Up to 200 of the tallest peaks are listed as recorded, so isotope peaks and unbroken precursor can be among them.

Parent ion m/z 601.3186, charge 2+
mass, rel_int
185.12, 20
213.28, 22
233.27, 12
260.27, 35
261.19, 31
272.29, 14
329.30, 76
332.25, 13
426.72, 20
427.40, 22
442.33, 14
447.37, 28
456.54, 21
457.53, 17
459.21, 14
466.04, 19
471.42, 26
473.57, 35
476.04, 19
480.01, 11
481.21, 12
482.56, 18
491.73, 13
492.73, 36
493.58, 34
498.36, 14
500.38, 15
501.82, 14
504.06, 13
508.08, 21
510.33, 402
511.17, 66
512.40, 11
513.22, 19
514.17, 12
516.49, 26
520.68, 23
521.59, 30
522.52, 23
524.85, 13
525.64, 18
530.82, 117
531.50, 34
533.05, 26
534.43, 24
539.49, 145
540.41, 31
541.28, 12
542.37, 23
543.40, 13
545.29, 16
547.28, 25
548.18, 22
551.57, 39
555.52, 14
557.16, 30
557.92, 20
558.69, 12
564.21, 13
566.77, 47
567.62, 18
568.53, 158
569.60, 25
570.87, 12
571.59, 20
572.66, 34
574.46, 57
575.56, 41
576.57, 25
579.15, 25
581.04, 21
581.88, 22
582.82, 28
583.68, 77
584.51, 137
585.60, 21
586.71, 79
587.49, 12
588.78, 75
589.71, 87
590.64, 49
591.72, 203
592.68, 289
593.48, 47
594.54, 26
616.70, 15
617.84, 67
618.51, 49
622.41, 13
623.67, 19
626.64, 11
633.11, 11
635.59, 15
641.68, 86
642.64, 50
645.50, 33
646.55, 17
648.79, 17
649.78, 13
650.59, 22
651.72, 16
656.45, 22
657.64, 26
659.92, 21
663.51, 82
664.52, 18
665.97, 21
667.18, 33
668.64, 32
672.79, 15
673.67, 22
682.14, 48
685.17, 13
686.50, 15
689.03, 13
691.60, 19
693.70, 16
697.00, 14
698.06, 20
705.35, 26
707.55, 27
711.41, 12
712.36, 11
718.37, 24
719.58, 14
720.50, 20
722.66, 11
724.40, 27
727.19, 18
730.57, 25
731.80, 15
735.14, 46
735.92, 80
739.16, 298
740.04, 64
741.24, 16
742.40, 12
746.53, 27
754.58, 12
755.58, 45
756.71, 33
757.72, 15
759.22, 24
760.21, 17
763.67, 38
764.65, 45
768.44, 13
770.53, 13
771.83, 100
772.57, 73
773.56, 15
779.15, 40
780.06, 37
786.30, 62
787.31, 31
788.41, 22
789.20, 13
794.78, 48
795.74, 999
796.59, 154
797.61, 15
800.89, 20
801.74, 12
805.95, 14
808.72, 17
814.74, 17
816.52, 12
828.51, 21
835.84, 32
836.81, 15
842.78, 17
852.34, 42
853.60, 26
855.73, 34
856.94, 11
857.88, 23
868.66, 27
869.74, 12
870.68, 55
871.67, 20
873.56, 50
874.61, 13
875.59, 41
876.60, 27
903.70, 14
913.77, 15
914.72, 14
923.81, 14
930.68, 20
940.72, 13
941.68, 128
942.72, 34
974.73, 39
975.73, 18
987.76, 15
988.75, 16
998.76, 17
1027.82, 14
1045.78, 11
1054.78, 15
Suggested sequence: FLADSEPLPGR (0.90)
Chemical formula: C54H84N14O17
Calculated mass: 1200.6139 Da
Share of listed intensity explained: 14%
Bonds covered: 6 of 10
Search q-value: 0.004
Order not shown by the fragments: F1-L2, P7-L8, P9-R11
Annotation: {"329.30": "y3", "447.37": "b4", "534.43": "b5", "539.49": "y5", "540.41": "y5 M+1", "592.68": "parent-H2O++", "645.50": "b6-H2O", "646.55": "b6-H2O M+1", "663.51": "b6", "664.52": "b6 M+1", "755.58": "y7", "870.68": "y8", "871.67": "y8 M+1", "873.56": "b8", "874.61": "b8 M+1", "941.68": "y9", "942.72": "y9 M+1"}

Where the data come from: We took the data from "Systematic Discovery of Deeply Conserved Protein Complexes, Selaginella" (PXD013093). The sample originates from Selaginella moellendorffii. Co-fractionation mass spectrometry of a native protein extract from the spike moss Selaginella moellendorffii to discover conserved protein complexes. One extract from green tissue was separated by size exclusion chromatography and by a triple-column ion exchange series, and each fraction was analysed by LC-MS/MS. Experimental condition: run type: fraction series; material: green tissue; extract: native protein extract, size exclusion chromatography; fraction: SEC fraction 04. enzyme=trypsin. Instrument for these spectra: Orbitrap Fusion Lumos. Fragment masses are of low resolution, good to about 0.5 m/z.